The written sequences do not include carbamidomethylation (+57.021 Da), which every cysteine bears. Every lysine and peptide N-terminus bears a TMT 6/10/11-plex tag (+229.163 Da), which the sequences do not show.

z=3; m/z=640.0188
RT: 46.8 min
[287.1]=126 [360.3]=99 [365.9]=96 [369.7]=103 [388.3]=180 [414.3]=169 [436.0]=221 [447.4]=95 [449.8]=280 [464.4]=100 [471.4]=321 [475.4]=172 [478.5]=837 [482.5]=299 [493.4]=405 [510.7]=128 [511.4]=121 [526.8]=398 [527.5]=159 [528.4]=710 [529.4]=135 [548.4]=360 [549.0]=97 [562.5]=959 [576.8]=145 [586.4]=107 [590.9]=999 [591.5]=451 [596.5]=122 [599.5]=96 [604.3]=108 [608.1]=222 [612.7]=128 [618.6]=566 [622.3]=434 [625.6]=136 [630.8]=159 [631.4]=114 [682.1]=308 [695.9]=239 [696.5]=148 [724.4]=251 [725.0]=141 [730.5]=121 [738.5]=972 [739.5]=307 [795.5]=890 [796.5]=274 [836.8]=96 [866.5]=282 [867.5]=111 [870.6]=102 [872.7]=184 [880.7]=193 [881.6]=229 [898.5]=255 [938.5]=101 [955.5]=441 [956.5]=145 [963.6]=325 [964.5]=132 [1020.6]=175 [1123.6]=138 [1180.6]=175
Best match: RGETGPAGPAGPIGPAGAR (prob. 99%)
Formula: C79[13C]4H137N26[15N]O25
Error: -2.0 ppm
Bond coverage: 10 of 18
Source protein: Collagen alpha-1(I) chain (Col1a1, P11087)
Protein positions: 1055-1073
Taxon: Mus musculus
Measured neutral mass: 1917.035 Da
Order taken from the database: R1-G5, P12-I13, P15-A18
Peak annotations:
365.9 → b5²⁺
369.7 → y8²⁺
414.3 → b6²⁺
449.8 → b7²⁺
471.4 → y5
478.5 → b8²⁺
482.5 → y11²⁺
510.7 → y12²⁺
526.8 → b9²⁺
528.4 → y6
529.4 → y6+i
562.5 → b10²⁺
590.9 → b11²⁺
695.9 → b13²⁺
724.4 → b14²⁺
730.5 → b5
738.5 → y8
739.5 → y8+i
795.5 → y9
796.5 → y9+i
866.5 → y10
867.5 → y10+i
870.6 → a7
872.7 → b18²⁺
898.5 → b7
938.5 → b8-NH3
955.5 → b8
956.5 → b8+i
963.6 → y11
964.5 → y11+i
1020.6 → y12
1123.6 → b10
1180.6 → b11

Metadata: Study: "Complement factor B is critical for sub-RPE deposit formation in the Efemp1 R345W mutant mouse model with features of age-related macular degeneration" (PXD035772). The sample was obtained from Mus musculus. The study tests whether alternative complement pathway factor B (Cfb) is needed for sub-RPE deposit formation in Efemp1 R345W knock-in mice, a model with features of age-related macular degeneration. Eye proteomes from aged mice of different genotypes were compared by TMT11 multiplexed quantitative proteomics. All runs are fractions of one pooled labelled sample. Proteins were digested with trypsin. Measured on Orbitrap Fusion Lumos (CID). Fragments were measured at unit resolution, so match them within 0.5 m/z.